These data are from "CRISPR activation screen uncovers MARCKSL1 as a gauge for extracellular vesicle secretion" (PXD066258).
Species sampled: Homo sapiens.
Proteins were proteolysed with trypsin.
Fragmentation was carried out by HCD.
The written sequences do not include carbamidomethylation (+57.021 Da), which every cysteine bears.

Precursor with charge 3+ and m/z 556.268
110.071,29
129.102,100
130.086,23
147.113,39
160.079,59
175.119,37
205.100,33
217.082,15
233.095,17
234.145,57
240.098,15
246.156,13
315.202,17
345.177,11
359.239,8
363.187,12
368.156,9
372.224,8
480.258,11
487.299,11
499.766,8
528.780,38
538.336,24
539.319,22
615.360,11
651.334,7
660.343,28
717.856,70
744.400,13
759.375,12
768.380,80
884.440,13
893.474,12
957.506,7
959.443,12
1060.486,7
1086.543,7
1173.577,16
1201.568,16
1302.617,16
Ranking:
#1 MTDEVERTQTLESK - 0.90
Formula: C67H115N19O28S
Calculated mass: 1665.7880 Da
Matched intensity: 53%
Organism: Homo sapiens
Identified fragments: y1 (147.113), y2 (234.145), y3 (363.187), y11^2 (660.343), y12^2 (717.856), y13^2 (768.380), b2 (233.095), y1-H2O (129.102), y1-NH3 (130.086), y3-H2O (345.177), y11-H2O^2 (651.334), y13-H2O^2 (759.375), a2 (205.100), internal TD (217.082)